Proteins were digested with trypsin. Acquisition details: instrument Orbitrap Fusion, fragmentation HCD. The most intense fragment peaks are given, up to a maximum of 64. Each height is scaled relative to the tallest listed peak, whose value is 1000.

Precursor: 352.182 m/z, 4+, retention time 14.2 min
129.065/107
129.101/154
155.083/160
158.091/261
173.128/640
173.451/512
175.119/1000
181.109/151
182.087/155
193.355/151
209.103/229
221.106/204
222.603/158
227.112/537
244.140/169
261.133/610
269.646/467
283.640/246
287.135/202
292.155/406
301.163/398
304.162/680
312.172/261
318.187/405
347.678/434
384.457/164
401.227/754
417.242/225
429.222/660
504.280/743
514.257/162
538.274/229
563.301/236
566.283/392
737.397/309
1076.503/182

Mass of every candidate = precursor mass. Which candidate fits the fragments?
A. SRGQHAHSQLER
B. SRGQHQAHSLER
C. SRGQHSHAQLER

Best fit: B

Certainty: very strong
What each peak is: y1 (175.119) | y2 (304.162) | y3 (417.242) | y4 (504.280) | b2 (244.140) | b3 (301.163) | b4 (429.222) | b5 (566.283) | b5^2+ (283.640) | b6^2+ (347.678) | y1-NH3 (158.091) | y2-NH3 (287.135) | y5-H2O^2+ (312.172) | b2-NH3 (227.112) | a4 (401.227) | AH-CO internal (181.109) | AH internal (209.103)